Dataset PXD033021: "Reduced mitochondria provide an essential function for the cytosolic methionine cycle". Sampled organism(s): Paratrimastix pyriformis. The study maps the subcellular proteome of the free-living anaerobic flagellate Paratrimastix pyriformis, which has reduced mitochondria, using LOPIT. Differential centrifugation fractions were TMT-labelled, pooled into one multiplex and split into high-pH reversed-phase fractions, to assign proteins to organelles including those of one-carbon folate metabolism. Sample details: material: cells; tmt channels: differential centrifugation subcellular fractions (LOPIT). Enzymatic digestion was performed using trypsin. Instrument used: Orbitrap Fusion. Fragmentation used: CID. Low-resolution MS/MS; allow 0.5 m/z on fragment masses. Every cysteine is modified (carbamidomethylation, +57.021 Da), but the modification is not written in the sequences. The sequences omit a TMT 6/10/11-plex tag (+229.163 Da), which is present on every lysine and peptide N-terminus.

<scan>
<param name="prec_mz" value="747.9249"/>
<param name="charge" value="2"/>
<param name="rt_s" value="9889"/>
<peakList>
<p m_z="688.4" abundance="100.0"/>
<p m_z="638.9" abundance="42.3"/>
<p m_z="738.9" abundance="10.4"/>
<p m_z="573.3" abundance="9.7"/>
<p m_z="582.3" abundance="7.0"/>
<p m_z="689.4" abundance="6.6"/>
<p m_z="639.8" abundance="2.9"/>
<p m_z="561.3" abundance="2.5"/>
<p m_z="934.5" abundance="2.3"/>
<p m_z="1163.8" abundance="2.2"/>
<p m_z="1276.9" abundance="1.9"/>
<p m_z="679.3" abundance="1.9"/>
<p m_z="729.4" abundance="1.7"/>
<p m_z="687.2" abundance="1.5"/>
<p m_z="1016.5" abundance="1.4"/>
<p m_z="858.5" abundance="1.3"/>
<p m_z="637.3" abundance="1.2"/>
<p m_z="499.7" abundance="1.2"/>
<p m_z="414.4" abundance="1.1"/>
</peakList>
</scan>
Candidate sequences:
  LAFPAEGTFLVT, 90%
PTMs: only the fixed ones
Chemical formula: C69[13C]4H112N13[15N]O19
Monoisotopic mass: 1493.8333 Da
Precursor error: +1.3 ppm
Explained intensity: 11%
Bond coverage: 5 of 11
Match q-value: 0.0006
Protein match: Narbonolide/10-deoxymethynolide synthase PikA1 (PAPYR_8948, A0ABQ8U9J5)
Species: Paratrimastix pyriformis
Neutral mass: 1493.835 Da
Ion assignments:
561.3: b3
729.4: b5
738.9: precursor-H2O²⁺
858.5: b6
934.5: y9
1016.5: b8
1163.8: b9